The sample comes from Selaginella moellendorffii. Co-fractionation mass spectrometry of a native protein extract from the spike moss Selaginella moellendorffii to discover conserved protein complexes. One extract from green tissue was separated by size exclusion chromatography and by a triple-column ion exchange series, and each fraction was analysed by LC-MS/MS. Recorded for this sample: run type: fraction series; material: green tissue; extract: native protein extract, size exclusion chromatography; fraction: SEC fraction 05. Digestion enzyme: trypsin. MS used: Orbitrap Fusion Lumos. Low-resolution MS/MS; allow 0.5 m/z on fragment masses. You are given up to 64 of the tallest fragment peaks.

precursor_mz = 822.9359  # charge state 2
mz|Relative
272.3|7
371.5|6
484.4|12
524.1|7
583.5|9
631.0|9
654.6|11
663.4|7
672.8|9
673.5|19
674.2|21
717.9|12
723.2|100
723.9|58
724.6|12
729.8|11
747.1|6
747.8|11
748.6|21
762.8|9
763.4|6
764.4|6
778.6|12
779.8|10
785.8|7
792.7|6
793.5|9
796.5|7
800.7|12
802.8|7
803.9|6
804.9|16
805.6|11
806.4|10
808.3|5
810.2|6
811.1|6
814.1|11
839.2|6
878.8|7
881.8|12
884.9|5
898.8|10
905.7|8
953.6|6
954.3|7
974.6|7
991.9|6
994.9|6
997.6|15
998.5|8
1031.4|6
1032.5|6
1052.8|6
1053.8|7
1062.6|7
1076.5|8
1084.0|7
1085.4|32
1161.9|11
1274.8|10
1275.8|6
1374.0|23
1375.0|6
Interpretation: YENEDINLAVLVPR
Probability: 0.99
Modified residues: none; Formula: C73H117N19O24; Calculated mass: 1643.8519 Da; From protein: mitogen-activated protein kinase kinase (NQK-1, D8SYB3); Order not shown by the fragments: Y1-D5, N7-L8, P13-R14
Matched peaks: 272.3 y2, 371.5 y3, 484.4 y4, 583.5 y5, 654.6 y6, 764.4 b6, 814.1 prec-18^2, 881.8 y8, 974.6 b8-17, 994.9 y9, 1062.6 b9, 1161.9 b10, 1274.8 b11, 1275.8 b11 isotope, 1374.0 b12, 1375.0 b12 isotope